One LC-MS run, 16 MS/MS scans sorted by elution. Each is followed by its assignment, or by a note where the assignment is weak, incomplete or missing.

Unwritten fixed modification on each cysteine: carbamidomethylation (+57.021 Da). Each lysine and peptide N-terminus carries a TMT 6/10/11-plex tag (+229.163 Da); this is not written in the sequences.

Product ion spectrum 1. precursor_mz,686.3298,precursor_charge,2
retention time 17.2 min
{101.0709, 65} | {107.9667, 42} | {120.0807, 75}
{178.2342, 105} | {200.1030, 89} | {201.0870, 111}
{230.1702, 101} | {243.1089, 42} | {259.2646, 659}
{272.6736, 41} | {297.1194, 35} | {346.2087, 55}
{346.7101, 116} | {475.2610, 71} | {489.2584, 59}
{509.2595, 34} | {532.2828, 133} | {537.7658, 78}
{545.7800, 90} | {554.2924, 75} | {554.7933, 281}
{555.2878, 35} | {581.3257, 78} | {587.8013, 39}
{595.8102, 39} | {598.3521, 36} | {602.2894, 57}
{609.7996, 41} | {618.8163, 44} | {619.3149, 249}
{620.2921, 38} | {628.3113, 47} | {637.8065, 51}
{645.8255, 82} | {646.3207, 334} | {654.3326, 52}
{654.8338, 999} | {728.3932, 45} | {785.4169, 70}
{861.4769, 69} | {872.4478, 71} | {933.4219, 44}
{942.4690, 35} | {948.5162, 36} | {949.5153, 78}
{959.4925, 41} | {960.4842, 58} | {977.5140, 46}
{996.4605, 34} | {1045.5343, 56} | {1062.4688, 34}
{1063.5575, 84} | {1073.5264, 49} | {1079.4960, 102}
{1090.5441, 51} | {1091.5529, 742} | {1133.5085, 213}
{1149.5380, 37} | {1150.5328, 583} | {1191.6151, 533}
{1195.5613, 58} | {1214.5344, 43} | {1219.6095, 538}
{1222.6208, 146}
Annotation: nothing assigned
Plausible peptides: no reliable match

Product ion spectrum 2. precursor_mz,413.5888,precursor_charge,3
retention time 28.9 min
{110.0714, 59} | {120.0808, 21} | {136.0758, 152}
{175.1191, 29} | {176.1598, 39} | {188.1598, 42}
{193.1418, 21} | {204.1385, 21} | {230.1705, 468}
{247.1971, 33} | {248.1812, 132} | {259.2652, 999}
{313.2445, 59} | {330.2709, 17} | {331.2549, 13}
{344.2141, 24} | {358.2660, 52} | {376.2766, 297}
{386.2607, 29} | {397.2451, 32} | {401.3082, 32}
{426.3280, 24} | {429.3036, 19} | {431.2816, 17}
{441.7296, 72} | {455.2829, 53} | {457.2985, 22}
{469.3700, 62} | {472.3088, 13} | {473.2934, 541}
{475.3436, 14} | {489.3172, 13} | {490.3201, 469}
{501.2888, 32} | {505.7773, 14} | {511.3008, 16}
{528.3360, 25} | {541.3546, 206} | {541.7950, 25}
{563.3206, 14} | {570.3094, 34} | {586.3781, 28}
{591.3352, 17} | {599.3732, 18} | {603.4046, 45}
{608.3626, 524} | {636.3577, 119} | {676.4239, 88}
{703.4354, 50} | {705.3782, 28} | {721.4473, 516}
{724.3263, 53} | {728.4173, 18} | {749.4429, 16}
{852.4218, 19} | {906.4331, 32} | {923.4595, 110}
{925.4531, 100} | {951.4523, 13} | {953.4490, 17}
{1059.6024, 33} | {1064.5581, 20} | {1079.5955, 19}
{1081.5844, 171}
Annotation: nothing assigned
Plausible peptides: not identified

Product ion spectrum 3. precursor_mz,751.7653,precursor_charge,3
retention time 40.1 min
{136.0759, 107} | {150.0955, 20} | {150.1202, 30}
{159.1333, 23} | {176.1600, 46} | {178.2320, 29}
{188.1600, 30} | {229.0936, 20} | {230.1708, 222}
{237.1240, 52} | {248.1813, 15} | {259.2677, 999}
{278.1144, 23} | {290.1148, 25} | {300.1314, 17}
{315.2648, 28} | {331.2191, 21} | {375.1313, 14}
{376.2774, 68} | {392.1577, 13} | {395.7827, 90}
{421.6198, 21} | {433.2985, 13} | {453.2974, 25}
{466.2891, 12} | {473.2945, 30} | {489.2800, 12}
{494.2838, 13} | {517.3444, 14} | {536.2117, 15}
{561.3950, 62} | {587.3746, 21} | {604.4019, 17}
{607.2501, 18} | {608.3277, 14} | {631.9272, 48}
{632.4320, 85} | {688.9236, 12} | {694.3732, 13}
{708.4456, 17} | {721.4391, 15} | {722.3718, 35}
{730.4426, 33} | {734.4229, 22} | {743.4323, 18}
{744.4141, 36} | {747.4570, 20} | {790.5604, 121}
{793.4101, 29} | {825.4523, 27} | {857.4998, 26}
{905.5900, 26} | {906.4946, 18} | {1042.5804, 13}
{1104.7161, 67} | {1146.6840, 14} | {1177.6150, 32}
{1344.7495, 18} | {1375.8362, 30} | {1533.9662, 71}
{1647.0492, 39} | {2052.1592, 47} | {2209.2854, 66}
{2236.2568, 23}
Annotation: nothing assigned
Plausible peptides: unknown

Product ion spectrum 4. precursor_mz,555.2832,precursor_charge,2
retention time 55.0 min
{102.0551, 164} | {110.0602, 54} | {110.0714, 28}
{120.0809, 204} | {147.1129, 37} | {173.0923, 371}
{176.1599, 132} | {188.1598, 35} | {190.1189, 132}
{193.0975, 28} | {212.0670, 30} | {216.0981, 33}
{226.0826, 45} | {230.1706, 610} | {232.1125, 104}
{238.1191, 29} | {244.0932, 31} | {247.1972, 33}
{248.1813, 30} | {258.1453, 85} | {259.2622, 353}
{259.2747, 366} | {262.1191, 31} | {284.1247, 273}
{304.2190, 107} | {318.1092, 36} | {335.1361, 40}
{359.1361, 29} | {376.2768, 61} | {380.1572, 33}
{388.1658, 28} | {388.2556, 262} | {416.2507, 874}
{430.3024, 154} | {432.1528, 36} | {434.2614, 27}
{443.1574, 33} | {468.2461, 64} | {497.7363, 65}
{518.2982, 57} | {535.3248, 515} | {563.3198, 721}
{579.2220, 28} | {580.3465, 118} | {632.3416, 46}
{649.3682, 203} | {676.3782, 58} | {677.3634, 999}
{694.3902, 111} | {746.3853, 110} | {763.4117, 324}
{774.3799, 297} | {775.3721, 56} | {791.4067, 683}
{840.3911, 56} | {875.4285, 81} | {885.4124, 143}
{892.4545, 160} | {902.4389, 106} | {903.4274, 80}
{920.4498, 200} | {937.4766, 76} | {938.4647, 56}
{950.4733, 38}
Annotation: nothing assigned
Plausible peptides: none found

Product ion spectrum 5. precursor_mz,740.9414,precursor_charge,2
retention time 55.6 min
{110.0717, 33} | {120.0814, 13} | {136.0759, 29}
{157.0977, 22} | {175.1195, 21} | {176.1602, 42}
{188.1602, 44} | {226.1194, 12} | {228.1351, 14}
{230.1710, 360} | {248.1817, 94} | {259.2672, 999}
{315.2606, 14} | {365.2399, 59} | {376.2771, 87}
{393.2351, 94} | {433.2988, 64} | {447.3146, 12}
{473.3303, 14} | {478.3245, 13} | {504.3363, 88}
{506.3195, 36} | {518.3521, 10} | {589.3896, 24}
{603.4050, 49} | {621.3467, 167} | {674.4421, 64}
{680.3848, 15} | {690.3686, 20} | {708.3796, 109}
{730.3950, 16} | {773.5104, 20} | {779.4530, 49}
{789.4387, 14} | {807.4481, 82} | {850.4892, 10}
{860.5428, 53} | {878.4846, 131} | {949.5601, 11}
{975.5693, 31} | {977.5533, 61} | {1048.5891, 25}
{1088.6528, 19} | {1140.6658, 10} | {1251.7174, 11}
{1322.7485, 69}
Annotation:
- y1 +K, 376.2771
- y5, 773.5104
- y6 +S, 860.5428
- y8 +EV, 1088.6528
- b1 +Y, 393.2351
- b3 +EV, 621.3467
- b4 +S, 708.3796
- b4-H2O, 690.3686
- a1, 365.2399
- a4, 680.3848
- Imm-Y, 136.0759
- tag ion, 230.1710
Plausible peptides: {"YEVSANIVK": "low, 55%"}

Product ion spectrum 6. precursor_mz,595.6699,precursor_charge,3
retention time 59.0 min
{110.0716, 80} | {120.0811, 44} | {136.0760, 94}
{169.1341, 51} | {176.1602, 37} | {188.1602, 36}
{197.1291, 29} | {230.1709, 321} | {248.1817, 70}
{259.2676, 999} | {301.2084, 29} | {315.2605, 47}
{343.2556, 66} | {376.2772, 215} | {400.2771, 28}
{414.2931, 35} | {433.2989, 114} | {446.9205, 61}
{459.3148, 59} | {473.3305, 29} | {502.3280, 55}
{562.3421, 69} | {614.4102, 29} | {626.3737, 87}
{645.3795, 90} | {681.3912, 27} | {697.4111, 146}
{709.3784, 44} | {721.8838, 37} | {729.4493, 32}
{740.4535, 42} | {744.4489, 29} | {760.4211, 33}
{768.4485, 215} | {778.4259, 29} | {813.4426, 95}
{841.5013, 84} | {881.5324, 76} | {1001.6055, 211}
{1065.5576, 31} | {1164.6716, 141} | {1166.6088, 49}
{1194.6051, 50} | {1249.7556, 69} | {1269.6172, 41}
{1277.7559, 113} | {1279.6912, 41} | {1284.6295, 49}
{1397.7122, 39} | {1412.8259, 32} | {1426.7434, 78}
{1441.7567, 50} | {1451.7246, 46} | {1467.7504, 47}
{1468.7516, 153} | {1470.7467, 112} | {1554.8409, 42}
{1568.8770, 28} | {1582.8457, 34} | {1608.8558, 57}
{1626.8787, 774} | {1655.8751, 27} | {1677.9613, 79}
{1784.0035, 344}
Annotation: nothing assigned
Plausible peptides: unidentified

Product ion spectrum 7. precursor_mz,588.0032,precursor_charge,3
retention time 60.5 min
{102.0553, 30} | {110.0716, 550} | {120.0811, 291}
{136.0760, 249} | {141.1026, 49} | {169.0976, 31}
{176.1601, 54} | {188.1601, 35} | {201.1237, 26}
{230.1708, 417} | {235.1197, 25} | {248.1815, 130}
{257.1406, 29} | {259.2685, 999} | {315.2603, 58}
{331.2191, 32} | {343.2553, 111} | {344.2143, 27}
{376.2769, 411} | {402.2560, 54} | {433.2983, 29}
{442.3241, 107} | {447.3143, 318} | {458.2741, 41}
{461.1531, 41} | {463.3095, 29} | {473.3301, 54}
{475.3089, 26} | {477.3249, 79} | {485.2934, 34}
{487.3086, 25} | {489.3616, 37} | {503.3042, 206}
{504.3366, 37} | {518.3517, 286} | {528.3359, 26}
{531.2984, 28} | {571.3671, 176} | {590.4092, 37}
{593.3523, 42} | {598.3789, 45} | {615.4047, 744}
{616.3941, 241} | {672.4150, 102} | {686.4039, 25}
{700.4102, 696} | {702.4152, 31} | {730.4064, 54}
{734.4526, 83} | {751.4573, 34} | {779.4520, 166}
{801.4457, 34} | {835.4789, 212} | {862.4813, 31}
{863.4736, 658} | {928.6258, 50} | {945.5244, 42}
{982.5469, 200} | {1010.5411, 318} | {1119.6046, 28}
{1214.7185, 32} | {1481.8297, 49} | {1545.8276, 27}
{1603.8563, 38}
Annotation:
- y1 +K, 376.2769
- y2 +A, 447.3143
- y3 +A, 518.3517
- y4 +P, 615.4047
- b1 +L, 343.2553
- b2 +V, 442.3241
- b3 +E, 571.3671
- b4 +E, 700.4102
- b5 +Y, 863.4736
- b6 +F, 1010.5411
- y4-NH3, 598.3789
- a1, 315.2603
- a4, 672.4150
- a5, 835.4789
- a6, 982.5469
- int(PA-CO), 141.1026
- int(PA), 169.0976
- int(HP), 235.1197
- Imm-E, 102.0553
- Imm-H, 110.0716
- Imm-F, 120.0811
- Imm-Y, 136.0760
- tag ion, 230.1708
Plausible peptides: {"LVEEYFHPAAK": "high, 99%"}

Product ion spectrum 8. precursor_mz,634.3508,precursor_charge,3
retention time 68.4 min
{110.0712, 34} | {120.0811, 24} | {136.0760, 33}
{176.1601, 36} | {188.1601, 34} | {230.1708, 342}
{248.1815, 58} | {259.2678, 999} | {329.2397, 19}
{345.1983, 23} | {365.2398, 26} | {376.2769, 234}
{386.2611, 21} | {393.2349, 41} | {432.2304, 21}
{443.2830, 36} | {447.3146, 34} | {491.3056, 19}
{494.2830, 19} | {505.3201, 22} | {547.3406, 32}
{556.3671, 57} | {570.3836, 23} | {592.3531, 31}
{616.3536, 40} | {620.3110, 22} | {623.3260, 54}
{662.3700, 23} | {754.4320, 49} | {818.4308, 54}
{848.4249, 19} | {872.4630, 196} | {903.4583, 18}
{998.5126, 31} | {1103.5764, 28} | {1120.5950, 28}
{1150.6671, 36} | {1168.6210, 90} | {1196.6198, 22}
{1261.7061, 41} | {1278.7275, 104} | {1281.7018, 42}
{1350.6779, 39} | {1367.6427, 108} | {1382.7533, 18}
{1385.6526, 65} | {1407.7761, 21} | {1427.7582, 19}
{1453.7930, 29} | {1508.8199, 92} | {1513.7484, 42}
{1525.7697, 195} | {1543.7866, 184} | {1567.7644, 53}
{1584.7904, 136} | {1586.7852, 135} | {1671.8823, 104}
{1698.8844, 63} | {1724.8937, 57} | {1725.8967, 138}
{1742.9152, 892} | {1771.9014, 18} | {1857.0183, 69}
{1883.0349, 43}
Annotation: nothing assigned
Plausible peptides: unassigned

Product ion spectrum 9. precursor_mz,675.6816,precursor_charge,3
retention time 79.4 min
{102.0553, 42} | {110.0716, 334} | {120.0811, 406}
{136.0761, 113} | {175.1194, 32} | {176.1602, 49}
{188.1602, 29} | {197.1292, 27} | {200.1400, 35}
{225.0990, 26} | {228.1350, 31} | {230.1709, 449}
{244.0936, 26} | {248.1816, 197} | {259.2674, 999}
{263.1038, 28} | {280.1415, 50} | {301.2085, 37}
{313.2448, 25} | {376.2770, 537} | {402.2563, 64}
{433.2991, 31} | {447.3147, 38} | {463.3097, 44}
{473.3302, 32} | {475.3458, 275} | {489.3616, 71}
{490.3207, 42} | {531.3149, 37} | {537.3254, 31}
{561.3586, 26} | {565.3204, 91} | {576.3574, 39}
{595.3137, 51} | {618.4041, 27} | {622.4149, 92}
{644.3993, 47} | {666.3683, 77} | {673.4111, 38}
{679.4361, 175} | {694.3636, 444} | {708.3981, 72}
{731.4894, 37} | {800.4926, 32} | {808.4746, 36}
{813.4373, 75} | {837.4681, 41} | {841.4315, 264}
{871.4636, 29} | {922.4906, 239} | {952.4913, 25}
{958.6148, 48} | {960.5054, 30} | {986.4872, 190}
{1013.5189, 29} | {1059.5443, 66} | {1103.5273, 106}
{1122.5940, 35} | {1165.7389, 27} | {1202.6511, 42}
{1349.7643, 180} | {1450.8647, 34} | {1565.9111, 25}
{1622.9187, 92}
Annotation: nothing assigned
Plausible peptides: unidentified

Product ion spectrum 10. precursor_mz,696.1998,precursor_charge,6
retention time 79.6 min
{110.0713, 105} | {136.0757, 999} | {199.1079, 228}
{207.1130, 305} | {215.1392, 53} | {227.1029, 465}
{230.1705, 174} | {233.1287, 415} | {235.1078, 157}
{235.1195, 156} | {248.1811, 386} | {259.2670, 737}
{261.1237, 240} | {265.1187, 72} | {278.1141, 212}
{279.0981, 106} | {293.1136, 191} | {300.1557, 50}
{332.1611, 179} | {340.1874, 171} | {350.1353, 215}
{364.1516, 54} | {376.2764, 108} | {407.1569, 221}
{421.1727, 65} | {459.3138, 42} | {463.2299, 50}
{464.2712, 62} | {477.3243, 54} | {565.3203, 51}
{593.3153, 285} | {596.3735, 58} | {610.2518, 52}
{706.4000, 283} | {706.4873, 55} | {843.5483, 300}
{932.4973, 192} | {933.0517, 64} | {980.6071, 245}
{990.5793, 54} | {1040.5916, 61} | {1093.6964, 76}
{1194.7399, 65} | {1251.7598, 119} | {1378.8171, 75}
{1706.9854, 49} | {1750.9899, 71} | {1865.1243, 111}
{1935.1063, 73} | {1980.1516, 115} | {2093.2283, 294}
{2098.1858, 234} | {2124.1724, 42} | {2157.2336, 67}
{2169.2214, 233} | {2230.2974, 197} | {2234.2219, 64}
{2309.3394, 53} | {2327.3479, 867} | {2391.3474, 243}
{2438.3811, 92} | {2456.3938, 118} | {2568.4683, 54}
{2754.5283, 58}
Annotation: nothing assigned
Plausible peptides: none found

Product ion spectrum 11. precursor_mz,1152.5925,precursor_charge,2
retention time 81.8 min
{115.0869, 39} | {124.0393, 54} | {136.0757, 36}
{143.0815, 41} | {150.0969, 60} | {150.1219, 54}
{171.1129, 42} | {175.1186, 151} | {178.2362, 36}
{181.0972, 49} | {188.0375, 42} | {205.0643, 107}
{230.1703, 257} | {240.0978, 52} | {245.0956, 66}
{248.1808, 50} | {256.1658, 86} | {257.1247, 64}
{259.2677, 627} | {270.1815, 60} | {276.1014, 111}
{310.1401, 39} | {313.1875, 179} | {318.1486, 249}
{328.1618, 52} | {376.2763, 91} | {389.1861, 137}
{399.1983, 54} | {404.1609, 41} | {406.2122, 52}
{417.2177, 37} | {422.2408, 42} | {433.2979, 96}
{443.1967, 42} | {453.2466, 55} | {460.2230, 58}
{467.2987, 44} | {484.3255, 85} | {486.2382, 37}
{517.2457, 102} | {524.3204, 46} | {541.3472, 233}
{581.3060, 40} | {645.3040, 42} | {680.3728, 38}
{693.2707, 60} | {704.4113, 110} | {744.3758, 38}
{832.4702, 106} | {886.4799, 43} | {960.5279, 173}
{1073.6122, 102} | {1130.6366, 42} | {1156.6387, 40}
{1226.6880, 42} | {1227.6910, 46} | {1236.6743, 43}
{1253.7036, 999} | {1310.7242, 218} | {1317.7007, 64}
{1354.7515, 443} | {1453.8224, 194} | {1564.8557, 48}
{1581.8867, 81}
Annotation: nothing assigned
Plausible peptides: not identified

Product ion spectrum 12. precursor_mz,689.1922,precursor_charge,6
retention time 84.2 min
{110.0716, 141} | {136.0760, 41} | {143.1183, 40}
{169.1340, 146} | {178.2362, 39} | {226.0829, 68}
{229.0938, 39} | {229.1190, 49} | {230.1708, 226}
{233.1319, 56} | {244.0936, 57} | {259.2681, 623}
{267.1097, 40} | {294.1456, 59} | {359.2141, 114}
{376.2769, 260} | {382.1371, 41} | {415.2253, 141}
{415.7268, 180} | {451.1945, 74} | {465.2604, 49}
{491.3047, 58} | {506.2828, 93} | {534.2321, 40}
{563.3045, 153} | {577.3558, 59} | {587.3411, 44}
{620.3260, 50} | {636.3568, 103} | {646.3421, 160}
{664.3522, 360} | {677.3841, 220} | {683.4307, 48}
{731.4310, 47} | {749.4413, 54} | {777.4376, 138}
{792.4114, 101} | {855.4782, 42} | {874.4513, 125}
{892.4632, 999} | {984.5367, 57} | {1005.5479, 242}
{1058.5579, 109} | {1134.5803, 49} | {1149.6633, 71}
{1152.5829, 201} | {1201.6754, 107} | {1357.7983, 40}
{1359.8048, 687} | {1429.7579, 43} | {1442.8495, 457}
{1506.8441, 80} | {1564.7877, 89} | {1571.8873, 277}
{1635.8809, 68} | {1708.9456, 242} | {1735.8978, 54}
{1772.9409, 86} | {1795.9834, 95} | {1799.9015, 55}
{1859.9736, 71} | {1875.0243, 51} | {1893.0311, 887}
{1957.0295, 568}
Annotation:
- y1 +K, 376.2769
- y2 +D, 491.3047
- y3 +W, 677.3841
- y4 +D, 792.4114
- y5 +K, 1149.6633
- y7 +PL, 1359.8048
- y8 +M[Oxidation], 1506.8441
- y9 +E, 1635.8809
- y10 +H, 1772.9409
- y11 +S, 1859.9736
- y12 +P, 1957.0295
- b1 +E, 359.2141
- b2 +F, 506.2828
- b3 +G, 563.3045
- b4 +T, 664.3522
- b5 +L, 777.4376
- b6 +D, 892.4632
- b7 +I, 1005.5479
- b8 +M[Oxidation], 1152.5829
- b12, 1564.7877
- y8-CH4SO, 1442.8495
- y9-CH4SO, 1571.8873
- y10-CH4SO, 1708.9456
- y11-CH4SO, 1795.9834
- y12-CH4SO, 1893.0311
- b4-H2O, 646.3421
- b6-H2O, 874.4513
- b8-H2O, 1134.5803
- b9-CH4SO, 1201.6754
- b11-CH4SO, 1429.7579
- a4, 636.3568
- a5, 749.4413
- int(EN-H2O), 226.0829
- int(NN), 229.0938
- int(LD), 229.1190
- int(EN), 244.0936
- int(HE), 267.1097
- int(PSHE), 451.1945
- int(PLKD), 683.4307
- int(PLKDWD), 984.5367
- Imm-H, 110.0716
- tag ion, 230.1708
Plausible peptides: {"EFGTLDIM[Oxidation]INNAGLENPVPSHEM[Oxidation]PLKDWDK": "high, 99%"}

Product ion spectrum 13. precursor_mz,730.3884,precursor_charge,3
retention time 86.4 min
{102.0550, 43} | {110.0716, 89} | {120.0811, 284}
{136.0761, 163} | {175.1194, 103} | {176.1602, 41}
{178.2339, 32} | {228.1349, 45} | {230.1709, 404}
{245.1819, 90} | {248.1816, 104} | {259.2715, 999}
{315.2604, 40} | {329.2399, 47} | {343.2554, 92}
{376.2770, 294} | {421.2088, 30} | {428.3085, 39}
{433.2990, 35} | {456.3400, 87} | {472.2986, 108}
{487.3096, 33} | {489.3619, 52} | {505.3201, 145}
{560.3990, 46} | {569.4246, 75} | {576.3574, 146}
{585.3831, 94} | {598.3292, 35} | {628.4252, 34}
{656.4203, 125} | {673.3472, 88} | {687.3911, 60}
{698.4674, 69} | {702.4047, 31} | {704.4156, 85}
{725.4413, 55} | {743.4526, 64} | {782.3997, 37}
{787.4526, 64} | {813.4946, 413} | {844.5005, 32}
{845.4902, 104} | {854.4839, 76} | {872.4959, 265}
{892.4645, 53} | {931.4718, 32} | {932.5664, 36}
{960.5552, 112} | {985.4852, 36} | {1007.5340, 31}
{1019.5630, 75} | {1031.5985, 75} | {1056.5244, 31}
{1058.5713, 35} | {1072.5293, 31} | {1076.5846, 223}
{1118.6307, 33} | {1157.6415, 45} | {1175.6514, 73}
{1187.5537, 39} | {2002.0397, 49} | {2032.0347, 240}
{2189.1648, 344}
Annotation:
- y1 +K, 376.2770
- y2 +E, 505.3201
- y3 +A, 576.3574
- y4 +Q, 704.4156
- b1 +I, 343.2554
- b2 +L, 456.3400
- b3 +L, 569.4246
- b4 +E, 698.4674
- b5 +D, 813.4946
- b6 +F, 960.5552
- b7 +A, 1031.5985
- b8 +S, 1118.6307
- b9 +G, 1175.6514
- y2-H2O, 487.3096
- y4-NH3, 687.3911
- y5-CH4SO, 787.4526
- y7-CH4SO, 1007.5340
- b9-H2O, 1157.6415
- a1, 315.2604
- a6, 932.5664
- precursor, 2189.1648
- Imm-E, 102.0550
- Imm-F, 120.0811
- Imm-Y, 136.0761
- tag ion, 230.1709
Plausible peptides: {"ILLEDFASGYM[Oxidation]QAEK": "high, 99%"}

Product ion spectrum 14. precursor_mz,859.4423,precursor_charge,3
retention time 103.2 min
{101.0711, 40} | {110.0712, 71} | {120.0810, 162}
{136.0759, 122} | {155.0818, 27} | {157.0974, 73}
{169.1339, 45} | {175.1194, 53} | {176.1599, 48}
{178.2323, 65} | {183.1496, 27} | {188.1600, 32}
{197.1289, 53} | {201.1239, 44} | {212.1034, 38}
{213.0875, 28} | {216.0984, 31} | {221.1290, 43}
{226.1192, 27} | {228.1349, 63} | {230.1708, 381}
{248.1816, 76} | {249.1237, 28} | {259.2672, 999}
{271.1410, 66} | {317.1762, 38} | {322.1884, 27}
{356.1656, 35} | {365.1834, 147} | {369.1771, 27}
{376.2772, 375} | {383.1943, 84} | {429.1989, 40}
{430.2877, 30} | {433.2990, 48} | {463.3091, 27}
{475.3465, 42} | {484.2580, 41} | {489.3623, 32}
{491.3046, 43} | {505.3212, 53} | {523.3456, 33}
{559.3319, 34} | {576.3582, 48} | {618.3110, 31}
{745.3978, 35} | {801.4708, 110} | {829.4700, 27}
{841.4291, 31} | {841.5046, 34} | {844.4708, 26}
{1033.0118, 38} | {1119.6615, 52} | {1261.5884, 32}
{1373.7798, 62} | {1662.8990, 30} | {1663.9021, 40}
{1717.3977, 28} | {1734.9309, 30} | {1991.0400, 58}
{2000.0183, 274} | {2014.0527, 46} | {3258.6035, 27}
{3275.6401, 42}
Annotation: nothing assigned
Plausible peptides: no peptide assigned

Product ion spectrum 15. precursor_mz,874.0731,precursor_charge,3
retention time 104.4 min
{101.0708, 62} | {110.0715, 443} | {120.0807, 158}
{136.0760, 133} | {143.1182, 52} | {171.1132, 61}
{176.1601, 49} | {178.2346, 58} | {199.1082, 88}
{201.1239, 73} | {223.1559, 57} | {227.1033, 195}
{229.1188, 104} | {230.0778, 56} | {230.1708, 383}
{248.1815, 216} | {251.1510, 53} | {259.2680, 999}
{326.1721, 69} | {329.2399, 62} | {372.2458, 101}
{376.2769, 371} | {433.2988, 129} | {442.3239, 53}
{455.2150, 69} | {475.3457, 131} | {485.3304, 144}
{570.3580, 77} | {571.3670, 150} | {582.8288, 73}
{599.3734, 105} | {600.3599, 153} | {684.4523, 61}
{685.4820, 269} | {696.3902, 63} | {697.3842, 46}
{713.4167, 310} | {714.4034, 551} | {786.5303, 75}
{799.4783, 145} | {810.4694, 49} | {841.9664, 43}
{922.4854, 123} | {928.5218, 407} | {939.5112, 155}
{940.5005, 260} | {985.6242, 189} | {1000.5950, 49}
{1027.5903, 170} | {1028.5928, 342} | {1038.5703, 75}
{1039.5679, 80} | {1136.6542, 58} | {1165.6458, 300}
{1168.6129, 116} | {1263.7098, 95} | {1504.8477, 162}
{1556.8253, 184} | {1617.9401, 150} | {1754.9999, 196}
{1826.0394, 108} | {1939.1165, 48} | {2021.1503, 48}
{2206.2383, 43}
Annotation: nothing assigned
Plausible peptides: unidentified
Several fragments fit a peptide of similar m/z: VLELDEVHIYDLYTPLVK [z=3] - y1 376.2769, b2 442.3239, y2 475.3457, b3 571.3670, b4 684.4523, y4 685.4820, y5 786.5303, b5 799.4783, b6 928.5218, b7 1027.5903

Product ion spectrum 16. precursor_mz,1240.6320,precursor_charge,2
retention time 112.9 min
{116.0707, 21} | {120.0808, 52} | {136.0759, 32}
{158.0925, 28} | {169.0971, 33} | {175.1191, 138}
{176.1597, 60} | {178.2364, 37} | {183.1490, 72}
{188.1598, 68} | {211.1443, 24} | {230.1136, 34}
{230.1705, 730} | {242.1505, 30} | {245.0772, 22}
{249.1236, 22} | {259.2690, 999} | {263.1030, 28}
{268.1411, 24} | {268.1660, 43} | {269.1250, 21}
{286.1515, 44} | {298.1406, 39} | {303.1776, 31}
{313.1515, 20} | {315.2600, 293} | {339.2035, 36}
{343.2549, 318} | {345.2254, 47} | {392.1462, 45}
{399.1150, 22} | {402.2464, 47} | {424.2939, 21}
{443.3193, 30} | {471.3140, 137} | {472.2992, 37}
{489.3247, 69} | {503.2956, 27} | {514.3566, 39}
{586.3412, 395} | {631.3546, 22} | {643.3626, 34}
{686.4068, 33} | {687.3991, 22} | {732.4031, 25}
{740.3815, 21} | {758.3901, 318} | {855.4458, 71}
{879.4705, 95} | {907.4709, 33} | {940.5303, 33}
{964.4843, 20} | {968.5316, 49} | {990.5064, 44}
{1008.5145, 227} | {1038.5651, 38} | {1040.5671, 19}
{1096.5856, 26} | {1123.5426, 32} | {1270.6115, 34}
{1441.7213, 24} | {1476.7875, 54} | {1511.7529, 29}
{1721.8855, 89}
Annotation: nothing assigned
Plausible peptides: no peptide assigned

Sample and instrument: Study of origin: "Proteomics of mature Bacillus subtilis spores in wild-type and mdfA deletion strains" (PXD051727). The sample was prepared from Bacillus subtilis PY79. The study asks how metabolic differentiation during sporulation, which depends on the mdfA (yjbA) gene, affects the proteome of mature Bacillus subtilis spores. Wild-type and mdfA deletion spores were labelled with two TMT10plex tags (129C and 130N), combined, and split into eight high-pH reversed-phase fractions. The sample: strain: PY79; material: mature spores; extract: high pH reversed-phase peptide fraction; fraction: 4. The proteins had been digested by trypsin. Data were collected on Orbitrap Fusion.